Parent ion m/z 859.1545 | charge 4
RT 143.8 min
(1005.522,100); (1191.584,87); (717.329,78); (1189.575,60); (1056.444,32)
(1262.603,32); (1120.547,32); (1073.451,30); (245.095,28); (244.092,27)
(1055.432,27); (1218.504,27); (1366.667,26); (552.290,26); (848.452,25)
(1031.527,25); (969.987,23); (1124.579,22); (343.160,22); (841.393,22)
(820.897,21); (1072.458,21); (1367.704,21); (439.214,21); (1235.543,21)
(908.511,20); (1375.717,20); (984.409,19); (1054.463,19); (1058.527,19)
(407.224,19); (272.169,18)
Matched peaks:
| m/z | ion |
|---|---|
| 439.214 | y3 |
| 908.511 | y7 |
| 969.987 | y17²⁺ |
| 984.409 | b9-NH3 |
| 1054.463 | b10-H2O |
| 1055.432 | b10-NH3 |
| 1056.444 | b10-NH3 13C |
| 1072.458 | b10 |
| 1124.579 | y9 |
| 1218.504 | b11-NH3 |
| 1235.543 | b11 |
| 1366.667 | y11 |
Plausible peptides:
* QFSDSHGEIAYLM(ox)ADISSVNQSEIKDIYEK	0.60
Precursor neutral mass: 3432.589 Da

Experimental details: The sample comes from Saccharomyces cerevisiae. Yeast grown in YPD to mid-log phase and lysed by cryogrinding with NEM. Lysate was native or urea-denatured, then pulled down with OtUBD or control resin and eluted with glycine pH 2.5. Proteins were MMTS-alkylated, trypsin-digested and analysed by LC-MS/MS on a Q Exactive. Sample conditions: material: whole cell lysate, affinity pulldown eluate; medium: YPD; time: mid-exponential phase. Protein cleavage by trypsin. Spectra from Q Exactive.